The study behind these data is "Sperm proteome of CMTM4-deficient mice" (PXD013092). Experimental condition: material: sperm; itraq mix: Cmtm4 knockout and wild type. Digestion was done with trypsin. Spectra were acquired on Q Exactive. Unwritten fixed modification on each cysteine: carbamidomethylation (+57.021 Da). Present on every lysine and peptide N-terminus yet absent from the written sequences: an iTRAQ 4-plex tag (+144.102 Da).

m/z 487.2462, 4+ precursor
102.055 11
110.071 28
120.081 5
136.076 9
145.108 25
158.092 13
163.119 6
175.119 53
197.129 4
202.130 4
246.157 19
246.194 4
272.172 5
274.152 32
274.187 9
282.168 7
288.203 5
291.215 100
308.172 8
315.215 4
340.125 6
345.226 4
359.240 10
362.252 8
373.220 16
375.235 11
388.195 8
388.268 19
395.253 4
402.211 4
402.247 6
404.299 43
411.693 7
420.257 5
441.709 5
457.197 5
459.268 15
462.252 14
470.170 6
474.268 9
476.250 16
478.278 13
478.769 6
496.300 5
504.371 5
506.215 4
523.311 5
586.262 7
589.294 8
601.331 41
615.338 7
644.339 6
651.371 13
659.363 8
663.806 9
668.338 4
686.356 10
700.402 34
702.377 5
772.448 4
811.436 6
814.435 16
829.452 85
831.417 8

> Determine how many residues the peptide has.
Its length is 13 residues.

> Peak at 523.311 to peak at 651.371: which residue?
The difference is 128.060, which corresponds to glutamine (Q), residue mass 128.059.

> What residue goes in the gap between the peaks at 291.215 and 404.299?
The gap amounts to 113.084; the matching residue is leucine or isoleucine (L/I) at residue mass 113.084.

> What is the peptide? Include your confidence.
HIQQYHMEDSEIK
Probability: 0.99

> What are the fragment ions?
102.055 -> Imm-E; 110.071 -> Imm-H; 136.076 -> Imm-Y; 145.108 -> whole tag; 274.187 -> y1-NH3; 282.168 -> b1; 291.215 -> y1; 395.253 -> b2; 404.299 -> y2; 476.250 -> b6^2; 523.311 -> b3; 651.371 -> b4; 663.806 -> b9^2; 814.435 -> b5

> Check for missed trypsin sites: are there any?
No, none.

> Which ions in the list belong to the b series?
b1, b2, b3, b4, b5, b6 and b9.